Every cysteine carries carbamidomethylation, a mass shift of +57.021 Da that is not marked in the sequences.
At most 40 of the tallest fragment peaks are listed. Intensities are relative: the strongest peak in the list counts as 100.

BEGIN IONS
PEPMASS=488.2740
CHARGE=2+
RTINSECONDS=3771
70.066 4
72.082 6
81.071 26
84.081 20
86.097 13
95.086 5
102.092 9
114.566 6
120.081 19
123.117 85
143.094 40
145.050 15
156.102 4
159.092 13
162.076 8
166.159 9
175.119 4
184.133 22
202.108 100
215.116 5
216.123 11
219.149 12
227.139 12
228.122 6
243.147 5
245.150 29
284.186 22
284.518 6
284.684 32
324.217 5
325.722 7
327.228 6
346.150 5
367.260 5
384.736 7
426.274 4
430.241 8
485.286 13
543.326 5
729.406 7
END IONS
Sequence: FVWLGPTR [fairly high, 90%]
Mods: none | Elemental formula: C48H70N12O10 | Calculated monoisotopic mass: 974.5338 Da | Precursor mass error: -0.3 ppm | Intensity explained: 15% | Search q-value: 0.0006 | Protein match: Uncharacterized protein (Esi_0205_0059, D7FQP4) | Protein positions: 1330-1337 | Observed mass: 974.533 Da | Stretches of unproven order: F1-V2, G5-T7
Ions assigned: {"70.066": "imm P", "72.082": "imm V", "86.097": "imm L/I", "120.081": "imm F", "159.092": "imm W", "175.119": "y1", "219.149": "a2", "430.241": "y4", "543.326": "y5", "729.406": "y6"}

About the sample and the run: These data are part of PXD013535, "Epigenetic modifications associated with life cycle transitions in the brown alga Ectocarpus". Taxon: Ectocarpus siliculosus. The sample: strain: Ec32; material: histones from isolated nuclei; extract: acid-extracted histones, SDS-PAGE gel band, protease digest. Digestion enzyme: trypsin. Instrument: Q Exactive HF-X, HCD.